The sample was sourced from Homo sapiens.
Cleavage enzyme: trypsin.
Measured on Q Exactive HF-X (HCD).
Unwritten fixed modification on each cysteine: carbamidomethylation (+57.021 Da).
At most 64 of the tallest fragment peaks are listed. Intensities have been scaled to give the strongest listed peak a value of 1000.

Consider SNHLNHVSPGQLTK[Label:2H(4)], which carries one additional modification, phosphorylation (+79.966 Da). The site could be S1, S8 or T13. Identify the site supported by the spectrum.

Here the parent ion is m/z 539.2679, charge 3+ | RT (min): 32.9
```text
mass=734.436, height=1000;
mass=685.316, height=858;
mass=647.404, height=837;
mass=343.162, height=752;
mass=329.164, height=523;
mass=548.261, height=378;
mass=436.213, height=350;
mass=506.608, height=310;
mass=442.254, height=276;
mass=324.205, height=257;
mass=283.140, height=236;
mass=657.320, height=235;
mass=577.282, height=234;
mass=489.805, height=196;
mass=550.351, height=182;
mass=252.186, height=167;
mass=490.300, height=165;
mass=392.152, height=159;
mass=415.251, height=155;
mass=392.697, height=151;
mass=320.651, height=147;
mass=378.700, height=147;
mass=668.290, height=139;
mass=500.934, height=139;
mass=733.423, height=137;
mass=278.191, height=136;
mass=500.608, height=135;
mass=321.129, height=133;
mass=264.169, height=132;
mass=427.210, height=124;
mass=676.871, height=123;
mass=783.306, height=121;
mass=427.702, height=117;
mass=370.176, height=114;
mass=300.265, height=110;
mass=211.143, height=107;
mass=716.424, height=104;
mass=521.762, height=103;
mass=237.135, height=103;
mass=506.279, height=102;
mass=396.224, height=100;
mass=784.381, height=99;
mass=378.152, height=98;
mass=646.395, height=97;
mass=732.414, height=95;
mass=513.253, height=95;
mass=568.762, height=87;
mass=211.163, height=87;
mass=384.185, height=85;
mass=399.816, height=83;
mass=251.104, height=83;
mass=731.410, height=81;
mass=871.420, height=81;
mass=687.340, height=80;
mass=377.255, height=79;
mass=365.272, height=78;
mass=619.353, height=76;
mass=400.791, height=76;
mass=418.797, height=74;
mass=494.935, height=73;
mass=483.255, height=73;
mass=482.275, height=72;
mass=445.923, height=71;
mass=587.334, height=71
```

Agreement with b6 2+ at 392.152 and y7 at 734.436 is found for S1 but not for S8. On the basis of y6 2+ at 324.205, y6 at 647.404 and y7 at 734.436, the site that fits is S1, not T13. site: S1 | peptide: S[Phospho]NHLNHVSPGQLTK[Label:2H(4)].

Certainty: confident, 99%
Fragment ions: [(237.14, "internal-HV"), (252.19, "y2"), (283.14, "internal-PGQ"), (321.13, "b3-H3PO4"), (324.21, "y6 2+"), (343.16, "b6-H3PO4 2+"), (365.27, "y3"), (370.18, "internal-SPGQ"), (392.15, "b6 2+"), (392.70, "b7-H3PO4 2+"), (396.22, "internal-PGQL"), (436.21, "b8-H3PO4 2+"), (506.61, "precursor-H3PO4 3+"), (513.25, "b10-H3PO4 2+"), (548.26, "b5-H3PO4"), (550.35, "y5"), (577.28, "b11-H3PO4 2+"), (647.40, "y6"), (685.32, "b6-H3PO4"), (716.42, "y7-H2O"), (734.44, "y7"), (784.38, "b7-H3PO4"), (871.42, "b8-H3PO4")]